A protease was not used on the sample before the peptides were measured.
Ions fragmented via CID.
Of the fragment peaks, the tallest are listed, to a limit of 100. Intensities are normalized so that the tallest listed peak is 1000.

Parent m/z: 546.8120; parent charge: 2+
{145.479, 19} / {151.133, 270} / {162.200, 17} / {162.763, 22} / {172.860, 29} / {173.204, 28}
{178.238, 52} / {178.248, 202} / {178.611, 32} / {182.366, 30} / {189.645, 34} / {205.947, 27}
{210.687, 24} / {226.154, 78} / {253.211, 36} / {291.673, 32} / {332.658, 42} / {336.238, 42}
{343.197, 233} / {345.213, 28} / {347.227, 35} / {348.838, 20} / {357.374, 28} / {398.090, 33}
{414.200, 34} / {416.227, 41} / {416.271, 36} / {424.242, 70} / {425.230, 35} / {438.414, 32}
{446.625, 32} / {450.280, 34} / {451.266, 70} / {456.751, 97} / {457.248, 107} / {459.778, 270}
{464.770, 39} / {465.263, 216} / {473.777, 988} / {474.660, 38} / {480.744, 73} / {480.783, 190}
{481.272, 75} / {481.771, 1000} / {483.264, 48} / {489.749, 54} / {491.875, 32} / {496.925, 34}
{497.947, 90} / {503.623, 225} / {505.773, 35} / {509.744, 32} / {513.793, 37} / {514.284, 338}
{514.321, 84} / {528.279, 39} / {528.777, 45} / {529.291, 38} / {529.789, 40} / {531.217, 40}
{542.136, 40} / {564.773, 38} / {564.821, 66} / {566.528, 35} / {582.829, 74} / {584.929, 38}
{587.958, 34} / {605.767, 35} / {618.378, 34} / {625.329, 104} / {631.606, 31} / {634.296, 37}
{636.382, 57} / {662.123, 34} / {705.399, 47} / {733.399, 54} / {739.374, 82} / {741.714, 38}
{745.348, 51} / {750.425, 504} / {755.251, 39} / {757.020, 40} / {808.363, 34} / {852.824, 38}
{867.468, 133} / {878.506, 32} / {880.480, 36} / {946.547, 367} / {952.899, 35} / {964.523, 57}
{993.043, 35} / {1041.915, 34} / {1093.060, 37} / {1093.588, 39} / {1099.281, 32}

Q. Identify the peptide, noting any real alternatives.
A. KPKNPANPVQ
Reliability: 99%

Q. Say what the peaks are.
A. 226.154: b2; 336.238: b3-H2O; 343.197: y3; 424.242: b8++; 450.280: b4-H2O; 451.266: b4-NH3; 464.770: b9-H2O++; 465.263: b9-NH3++; 473.777: b9++; 528.279: y5; 618.378: b6-H2O; 625.329: y6; 636.382: b6; 733.399: b7-NH3; 739.374: y7; 750.425: b7; 867.468: y8; 946.547: b9; 964.523: y9

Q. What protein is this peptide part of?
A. Haptoglobin (HP, P00738), residues 151 to 160 (not unique: other genes encoding it, 1).

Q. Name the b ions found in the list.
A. b2, b6, b7, b8 and b9.